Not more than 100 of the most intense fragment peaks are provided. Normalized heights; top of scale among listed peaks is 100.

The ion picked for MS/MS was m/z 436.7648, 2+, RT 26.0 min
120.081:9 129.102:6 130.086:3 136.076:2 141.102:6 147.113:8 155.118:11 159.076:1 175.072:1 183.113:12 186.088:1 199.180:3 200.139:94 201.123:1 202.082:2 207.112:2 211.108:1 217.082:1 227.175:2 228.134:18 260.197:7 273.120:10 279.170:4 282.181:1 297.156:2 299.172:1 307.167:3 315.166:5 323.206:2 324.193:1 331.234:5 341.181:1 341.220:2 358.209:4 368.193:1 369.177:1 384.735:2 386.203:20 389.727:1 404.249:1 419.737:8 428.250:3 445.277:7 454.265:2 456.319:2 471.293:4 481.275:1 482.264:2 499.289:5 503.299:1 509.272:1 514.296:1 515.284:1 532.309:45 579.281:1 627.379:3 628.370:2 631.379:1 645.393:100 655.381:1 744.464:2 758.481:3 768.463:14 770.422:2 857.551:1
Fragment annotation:
  129.102 y1-H2O
  130.086 y1-NH3
  147.113 y1
  183.113 IS-H2O internal
  186.088 NA internal
  199.180 II-CO internal
  200.139 a2
  201.123 IS internal
  202.082 SN internal
  211.108 b2-NH3
  227.175 II internal
  228.134 b2
  260.197 y2
  273.120 SNA internal
  297.156 ISN-H2O internal
  299.172 NAL internal
  315.166 ISN internal
  324.193 b3-NH3
  331.234 y3
  341.220 b3
  386.203 ISNA internal
  428.250 b4
  445.277 y4
  514.296 y5-H2O
  515.284 y5-NH3
  532.309 y5
  627.379 y6-H2O
  628.370 y6-NH3
  645.393 y6
  758.481 y7
Peptide call: NIISNALK, probability 25%; else NLLSNALK, probability 25%; else NLISNAIK, probability 25%; else NLLSNAIK, probability 25%
The I/L forms fit the peaks equally well.

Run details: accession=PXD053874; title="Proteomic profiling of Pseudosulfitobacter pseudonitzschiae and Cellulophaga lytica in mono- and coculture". Organisms in this study: Cellulophaga lytica and Pseudosulfitobacter pseudonitzschiae. The sample: material: cells from agar colonies; medium: RMAR agar (1.2% agar). The protein sample was treated with trypsin for digestion. Spectra were acquired by HCD fragmentation; the instrument was Orbitrap Exploris 480.